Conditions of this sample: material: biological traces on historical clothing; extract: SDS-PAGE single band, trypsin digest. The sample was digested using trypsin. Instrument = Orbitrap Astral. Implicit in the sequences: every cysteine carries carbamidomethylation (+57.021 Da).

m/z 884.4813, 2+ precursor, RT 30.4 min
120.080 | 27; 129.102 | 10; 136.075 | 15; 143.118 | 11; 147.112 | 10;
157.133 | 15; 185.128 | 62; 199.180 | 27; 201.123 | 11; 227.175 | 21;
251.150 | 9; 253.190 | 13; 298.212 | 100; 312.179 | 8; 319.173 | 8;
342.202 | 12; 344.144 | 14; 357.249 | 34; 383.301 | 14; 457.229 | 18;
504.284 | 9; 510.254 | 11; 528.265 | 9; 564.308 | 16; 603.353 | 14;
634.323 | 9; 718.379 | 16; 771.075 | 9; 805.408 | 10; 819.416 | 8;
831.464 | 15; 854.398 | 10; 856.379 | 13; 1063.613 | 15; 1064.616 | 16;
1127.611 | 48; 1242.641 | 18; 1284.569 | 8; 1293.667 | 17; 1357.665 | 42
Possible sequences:
- LALIDDPAQLDVM[+15.9949]PLK (confidence 99%)
Modifications: oxidation on M13 | Molecular formula: C79H134N18O25S | Matched intensity: 73% | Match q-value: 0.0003 | Measured neutral mass: 1766.948 Da | Order not shown by the fragments: L1-A2, P7-Q9, P14-L15
Peak assignments:
y1-H2O: 129.102
y1: 147.112
a2: 157.133
b2: 185.128
int LI-CO: 199.180
int LI: 227.175
b3: 298.212
int LID: 342.202
int IDD: 344.144
y3: 357.249
int LIDD: 457.229
y4: 504.284
y10^2+: 564.308
y5: 603.353
y6: 718.379
y7: 831.464
y10-CH4SO: 1063.613
y10-CH4SO isotope: 1064.616
y10: 1127.611
y11: 1242.641
y12-CH4SO: 1293.667
y12: 1357.665